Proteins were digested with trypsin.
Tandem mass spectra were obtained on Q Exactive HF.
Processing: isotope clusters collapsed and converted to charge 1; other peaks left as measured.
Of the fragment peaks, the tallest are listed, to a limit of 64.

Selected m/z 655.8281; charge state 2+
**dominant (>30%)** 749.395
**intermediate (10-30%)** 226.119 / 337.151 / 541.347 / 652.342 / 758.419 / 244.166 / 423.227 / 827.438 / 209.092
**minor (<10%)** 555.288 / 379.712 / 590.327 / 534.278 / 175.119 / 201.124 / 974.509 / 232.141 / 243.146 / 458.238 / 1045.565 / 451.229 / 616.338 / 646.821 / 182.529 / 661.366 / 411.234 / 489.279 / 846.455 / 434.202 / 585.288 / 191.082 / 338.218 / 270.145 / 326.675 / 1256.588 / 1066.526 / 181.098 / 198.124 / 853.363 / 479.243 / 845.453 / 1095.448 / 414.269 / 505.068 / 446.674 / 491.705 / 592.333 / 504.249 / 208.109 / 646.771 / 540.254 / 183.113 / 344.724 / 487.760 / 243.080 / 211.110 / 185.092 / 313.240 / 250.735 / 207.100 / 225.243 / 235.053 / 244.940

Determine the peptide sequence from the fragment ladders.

Given a precursor m/z of 655.8281 and a charge of 2+, the neutral mass equals 1309.642 Da.

Start at 19.018 (water plus a proton) and follow the y series from the C-terminus:
y1 175.119: +156.101 = R
y2 232.141: +57.022 = G
y4 458.238: +226.097 = tentatively E + P, order unknown
y5 555.288: +97.050 = P
y6 652.342: +97.054 = P
y7 749.395: +97.053 = P
y9 974.509: +225.114 = tentatively P + Q, order unknown
Subtract the last y ion from the whole peptide (MH+): 336.14 = a gap, left open

The b ladder begins at 1.007 (a proton) and is read from the N-terminus:
b2 209.092: +208.085 = tentatively A + H, order unknown
b3 337.151: +128.059 = Q
b4 434.202: +97.051 = P

From b 434.202, y 749.395 and the neutral mass: 128.06 = Q

Sequence with mass gaps: [208.085]QPQPPP[226.097]GR.

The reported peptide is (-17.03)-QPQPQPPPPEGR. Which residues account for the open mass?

208.085: (-17.03)-QP, 208.085 by calculation
226.097: PE, 226.095 by calculation
Peptide mass: 1309.641 Da (calculated).

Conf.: 99%
What each peak is:
  175.119 y1
  232.141 y2
  458.238 y4
  555.288 y5
  652.342 y6
  326.675 y6 2+
  749.395 y7
  974.509 y9
  487.760 y9 2+
  209.092 b2
  337.151 b3
  434.202 b4
  479.243 y9-NH3 2+
  191.082 b2-H2O
  181.098 a2
  646.821 prec-H2O 2+
  198.124 internal PQ-CO
  226.119 internal PQ
  451.229 internal PQPQ